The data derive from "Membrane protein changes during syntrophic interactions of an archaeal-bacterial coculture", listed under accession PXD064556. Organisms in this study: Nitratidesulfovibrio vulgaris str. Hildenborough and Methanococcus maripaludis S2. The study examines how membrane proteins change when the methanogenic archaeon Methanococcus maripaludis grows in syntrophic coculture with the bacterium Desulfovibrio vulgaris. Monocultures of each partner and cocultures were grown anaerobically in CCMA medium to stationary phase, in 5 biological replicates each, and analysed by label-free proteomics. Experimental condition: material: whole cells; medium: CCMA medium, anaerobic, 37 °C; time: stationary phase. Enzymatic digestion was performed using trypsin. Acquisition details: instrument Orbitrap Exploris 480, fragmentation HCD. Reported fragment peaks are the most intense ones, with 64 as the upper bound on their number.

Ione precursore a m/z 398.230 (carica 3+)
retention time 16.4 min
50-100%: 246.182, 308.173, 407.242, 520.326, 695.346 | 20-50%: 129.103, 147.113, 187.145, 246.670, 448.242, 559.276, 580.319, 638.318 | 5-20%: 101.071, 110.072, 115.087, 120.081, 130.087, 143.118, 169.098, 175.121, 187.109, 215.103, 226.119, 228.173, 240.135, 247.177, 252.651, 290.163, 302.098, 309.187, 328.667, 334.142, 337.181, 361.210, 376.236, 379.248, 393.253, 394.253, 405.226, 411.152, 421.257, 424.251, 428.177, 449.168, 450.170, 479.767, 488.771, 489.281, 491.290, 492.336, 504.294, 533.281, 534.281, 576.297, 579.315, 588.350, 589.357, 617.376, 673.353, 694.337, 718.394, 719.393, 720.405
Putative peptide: GLHVLPQSDVK, probability 99%
Mods: none
Calculated mass: 1191.6612 Da
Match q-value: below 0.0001
Peak annotations: 407.242 -> b4, 520.326 -> b5, 246.182 -> y2, 308.173 -> b3, 448.242 -> y4, 129.103 -> y1-H2O, 147.113 -> y1, 559.276 -> y5-NH3, 673.353 -> y6, 110.072 -> immonium H, 215.103 -> internal-DV, 187.109 -> internal-DV-CO, 101.071 -> immonium Q, 130.087 -> y1-NH3, 576.297 -> y5, 428.177 -> internal-PQSD, 328.667 -> y6-NH3²⁺, 337.181 -> y6²⁺, 143.118 -> a2, 226.119 -> internal-PQ, 379.248 -> a4, 617.376 -> b6, 361.210 -> y3, 228.173 -> y2-H2O, 290.163 -> b3-H2O